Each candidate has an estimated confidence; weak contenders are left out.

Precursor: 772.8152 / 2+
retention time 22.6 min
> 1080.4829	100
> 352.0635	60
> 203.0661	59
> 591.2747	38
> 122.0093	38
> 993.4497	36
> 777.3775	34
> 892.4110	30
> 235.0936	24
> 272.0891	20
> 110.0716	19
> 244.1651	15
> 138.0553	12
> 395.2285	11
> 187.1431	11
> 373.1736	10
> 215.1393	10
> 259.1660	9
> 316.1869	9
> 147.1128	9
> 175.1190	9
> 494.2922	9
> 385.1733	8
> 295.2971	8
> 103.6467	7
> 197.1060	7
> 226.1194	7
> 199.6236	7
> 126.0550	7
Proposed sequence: SDC(+45.99)ISTDSVSNNEK - confident
PTMs: methylthio (MMTS) blocking on C3; Chemical formula: C58H97N17O28S2; Bonds covered: 8 of 13; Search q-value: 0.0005; Precursor neutral mass: 1543.616 Da; Order not shown by the fragments: S1-D2, S8-V9, S10-E13
Explained peaks:
| m/z | ion |
|---|---|
| 147.1128 | y1 |
| 203.0661 | b2 |
| 352.0635 | b3 |
| 373.1736 | y3-NH3 |
| 591.2747 | y5 |
| 777.3775 | y7 |
| 892.4110 | y8 |
| 993.4497 | y9 |
| 1080.4829 | y10 |

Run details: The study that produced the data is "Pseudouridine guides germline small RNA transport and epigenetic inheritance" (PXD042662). Organism: Arabidopsis thaliana. Anti-GFP magnetic bead co-IP from GFP-NHP2 or Col-0 tissue; in-solution trypsin digestion (TCEP, MMTS); Evosep One 88 min gradient on C18 column; Orbitrap Exploris 480, positive mode DDA, HCD. Conditions of this sample: extract: anti-GFP immunoprecipitation. Digestion was done with trypsin. The mass spectrometer used for acquisition was Orbitrap Exploris 480.